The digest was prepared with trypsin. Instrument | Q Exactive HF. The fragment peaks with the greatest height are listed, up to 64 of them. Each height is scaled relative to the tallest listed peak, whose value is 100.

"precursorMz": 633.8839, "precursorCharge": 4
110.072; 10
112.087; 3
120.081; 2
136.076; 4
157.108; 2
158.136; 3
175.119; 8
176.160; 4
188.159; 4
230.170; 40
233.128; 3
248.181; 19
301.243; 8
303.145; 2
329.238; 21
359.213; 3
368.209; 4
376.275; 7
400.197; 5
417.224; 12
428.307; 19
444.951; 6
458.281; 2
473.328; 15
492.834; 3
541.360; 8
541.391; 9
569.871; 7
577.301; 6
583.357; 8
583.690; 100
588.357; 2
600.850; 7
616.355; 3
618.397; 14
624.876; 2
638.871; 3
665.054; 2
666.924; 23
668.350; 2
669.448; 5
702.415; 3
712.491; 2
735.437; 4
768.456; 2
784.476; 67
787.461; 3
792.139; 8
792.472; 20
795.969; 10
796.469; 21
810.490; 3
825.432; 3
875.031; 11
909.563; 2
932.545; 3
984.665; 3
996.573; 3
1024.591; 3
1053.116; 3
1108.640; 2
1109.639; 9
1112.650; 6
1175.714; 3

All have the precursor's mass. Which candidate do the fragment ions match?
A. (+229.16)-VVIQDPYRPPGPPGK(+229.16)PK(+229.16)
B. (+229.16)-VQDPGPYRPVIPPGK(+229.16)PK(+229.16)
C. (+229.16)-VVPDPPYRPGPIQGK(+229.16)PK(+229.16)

Candidate A, (+229.16)-VVIQDPYRPPGPPGK(+229.16)PK(+229.16). Counting the matched b and y ions gives 22 for A, 7 for B and 7 for C.

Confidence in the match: secure
Matched peaks: 376.275: y1+, 473.328: y2+, 984.665: y5+, 492.834: y5++, 541.360: y6++, 569.871: y7++, 618.397: y8++, 666.924: y9++, 444.951: y9+++, 875.031: y12++, 583.690: y12+++, 932.545: y13++, 996.573: y14++, 1053.116: y15++, 702.415: y15+++, 735.437: y16+++, 329.238: b1+, 428.307: b2+, 541.391: b3+, 669.448: b4+, 784.476: b5+, 600.850: b8++, 301.243: a1+, 417.224: int PYR, 668.350: int PYRPPG, 112.087: Imm-R-NH3, 136.076: Imm-Y, 230.170: whole tag